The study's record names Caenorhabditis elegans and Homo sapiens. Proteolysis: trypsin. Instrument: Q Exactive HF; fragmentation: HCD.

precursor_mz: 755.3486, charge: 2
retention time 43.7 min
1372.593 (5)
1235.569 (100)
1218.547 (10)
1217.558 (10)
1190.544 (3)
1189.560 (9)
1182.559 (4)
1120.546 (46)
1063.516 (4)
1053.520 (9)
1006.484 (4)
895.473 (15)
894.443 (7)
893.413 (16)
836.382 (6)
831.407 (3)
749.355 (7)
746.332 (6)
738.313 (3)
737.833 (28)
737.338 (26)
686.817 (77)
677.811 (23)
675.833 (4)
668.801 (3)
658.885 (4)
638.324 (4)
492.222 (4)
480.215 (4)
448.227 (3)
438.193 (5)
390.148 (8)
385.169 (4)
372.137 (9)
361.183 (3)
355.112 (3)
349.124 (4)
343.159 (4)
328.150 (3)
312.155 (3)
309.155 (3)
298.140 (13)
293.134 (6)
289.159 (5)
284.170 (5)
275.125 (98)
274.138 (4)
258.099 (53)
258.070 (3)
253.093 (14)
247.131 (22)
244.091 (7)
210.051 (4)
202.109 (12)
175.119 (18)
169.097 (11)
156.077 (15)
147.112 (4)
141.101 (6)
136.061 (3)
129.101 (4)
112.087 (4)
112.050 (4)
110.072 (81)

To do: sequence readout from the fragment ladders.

The uncharged mass of the precursor at m/z 755.3486 (2+) is 1508.683 Da.

Series: y; read from: C-terminus; start: water plus a proton (19.018):
y1 175.119: +156.101 = R
y ion 361.183: +186.064 = a gap (could be W, or A + D, or E + G, in either order)
y ion 492.222: +131.039 = M
y ion 749.355: +257.133 = a gap (could be A + W, or E + K, or R + T, in either order)
y ion 836.382: +87.027 = S
y ion 893.413: +57.031 = G
y ion 1006.484: +113.071 = L/I
y ion 1063.516: +57.032 = G
y ion 1120.546: +57.030 = G
y ion 1235.569: +115.023 = possibly D
Gap between the last y ion and the whole peptide (MH+): 274.12 = possibly H + H

b ions read from the N-terminal end; the starting point is a proton (1.007):
b2 275.125: +274.118 = possibly H + H
b3 390.148: +115.023 = possibly D

From these steps alone: (274.118 Da)(115.023 Da)GGLGS(257.133 Da)M(186.064 Da)R. Any L could be I.

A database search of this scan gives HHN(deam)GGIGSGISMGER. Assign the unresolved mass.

274.118 Da is HH, whose residues add up to 274.118.
115.023 Da is N(deam), whose residues add up to 115.027.
257.133 Da is GIS, whose residues add up to 257.138.
186.064 Da is GE, whose residues add up to 186.064.
Whole peptide: calculated 1508.679 Da, measured 1508.683.

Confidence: 99%
Matched peaks:
y13 1235.569
b2 275.125
H immonium 110.072
y14^2 686.817
y12 1120.546
y14-H2O^2 677.811
a2 247.131
y1 175.119
y9 893.413
HN(deam) internal 253.093
y13-H2O 1217.558
y13-NH3 1218.547
b3-H2O 372.137
b3 390.148
y7 749.355
precursor-H2O^2 746.332
y8 836.382
y11 1063.516
R-NH3 immonium 112.087
y10 1006.484
N(deam)GGI internal 343.159
y4 492.222
y3 361.183